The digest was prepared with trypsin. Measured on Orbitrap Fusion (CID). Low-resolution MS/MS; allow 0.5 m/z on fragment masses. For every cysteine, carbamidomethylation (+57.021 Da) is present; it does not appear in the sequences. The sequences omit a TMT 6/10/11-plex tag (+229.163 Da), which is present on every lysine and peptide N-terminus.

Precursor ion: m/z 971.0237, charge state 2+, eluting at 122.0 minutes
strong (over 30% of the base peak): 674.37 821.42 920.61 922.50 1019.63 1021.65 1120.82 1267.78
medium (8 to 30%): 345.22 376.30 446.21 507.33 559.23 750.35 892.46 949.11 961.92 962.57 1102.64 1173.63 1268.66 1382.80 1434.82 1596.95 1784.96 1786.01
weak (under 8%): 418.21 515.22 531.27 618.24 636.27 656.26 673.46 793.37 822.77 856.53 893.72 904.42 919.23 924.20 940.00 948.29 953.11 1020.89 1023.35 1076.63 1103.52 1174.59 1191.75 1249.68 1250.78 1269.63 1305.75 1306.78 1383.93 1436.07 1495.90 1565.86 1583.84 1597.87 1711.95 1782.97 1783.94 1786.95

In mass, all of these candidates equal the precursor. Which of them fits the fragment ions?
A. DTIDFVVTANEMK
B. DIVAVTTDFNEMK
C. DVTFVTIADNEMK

Option: A; peptide: DTIDFVVTANEMK. Matched b and y fragment ions: 22 for A, 10 for B and 13 for C.

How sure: 0.99
Marked peaks: b4 = 674.37, y9 = 1267.78, y5 or b5 = 821.42, y6 = 922.50, b6 = 920.61, y7 = 1021.65, b7 = 1019.63, y8 = 1120.82, y10 = 1382.80, y4 = 750.35, y2 = 507.33, p-H2O++ = 961.92, b3 = 559.23, b11 = 1434.82, y9 M+1 = 1268.66, b2 = 446.21, b1 = 345.22, y12 = 1596.95, y1 = 376.30, a6 = 892.46, b9-H2O = 1173.63, b8-H2O or y8-H2O = 1102.64, y11 = 1495.90, y3 = 636.27, b12 = 1565.86, a3 = 531.27, b10 = 1305.75, b9 = 1191.75, y10 M+1 = 1383.93, a2 = 418.21, y9-NH3 = 1250.78, a5 = 793.37, y6-H2O = 904.42, b9-H2O M+1 = 1174.59, b10 M+1 = 1306.78, b4-H2O = 656.26, y9-H2O = 1249.68, y12 M+1 = 1597.87, y3-H2O = 618.24